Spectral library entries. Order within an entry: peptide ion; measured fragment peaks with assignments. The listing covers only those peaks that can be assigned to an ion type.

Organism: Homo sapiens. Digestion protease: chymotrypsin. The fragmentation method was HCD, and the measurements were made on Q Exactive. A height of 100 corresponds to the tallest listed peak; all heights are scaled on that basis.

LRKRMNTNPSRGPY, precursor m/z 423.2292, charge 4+
136.076[10] Imm-Y
155.081[4] int GP
182.080[4] y1
253.165[4] b2-17
279.134[7] y2
336.153[5] y3
338.674[63] y6^2+
338.859[6] b8^3+
341.194[4] int PSR
391.728[4] b6-17^2+
398.212[9] int PSRG
400.239[13] b6^2+
441.758[45] b7-18^2+
450.764[25] b7^2+
452.254[15] b11^3+
471.261[26] b12^3+
475.230[3] y4-17
492.256[22] y4
499.272[22] b8-17^2+
507.785[100] b8^2+
561.279[3] y5-18
579.288[52] y5
658.328[13] y6-18
676.340[85] y6
Assignment confidence: very high